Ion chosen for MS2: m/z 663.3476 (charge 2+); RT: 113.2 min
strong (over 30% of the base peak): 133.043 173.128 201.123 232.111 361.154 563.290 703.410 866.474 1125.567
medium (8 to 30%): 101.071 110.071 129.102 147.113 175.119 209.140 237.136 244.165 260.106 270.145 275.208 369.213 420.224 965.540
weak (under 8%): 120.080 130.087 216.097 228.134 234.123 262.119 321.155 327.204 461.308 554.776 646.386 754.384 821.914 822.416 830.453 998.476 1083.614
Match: TVC[Carbamidomethyl]VYGGQSVKK - 99%
Modified residues: carbamidomethylation on C3; Molecular formula: C57H96N16O18S; Explained intensity: 77%; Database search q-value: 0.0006
What each peak is: 101.071 is imm(Q); 129.102 is y1-18; 130.087 is y1-17; 133.043 is imm(C(cam)); 147.113 is y1; 173.128 is a2; 201.123 is b2; 216.097 is internal QS; 232.111 is internal VC[Carbamidomethyl]-28; 260.106 is internal VC[Carbamidomethyl]; 275.208 is y2; 361.154 is b3; 461.308 is y4; 554.776 is y10-17^2; 563.290 is y10^2; 646.386 is y6; 703.410 is y7; 866.474 is y8; 965.540 is y9; 1125.567 is y10

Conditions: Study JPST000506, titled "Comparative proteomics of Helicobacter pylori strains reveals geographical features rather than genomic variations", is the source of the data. Sample details: organism: Helicobacter pylori. Protease for the digest: trypsin.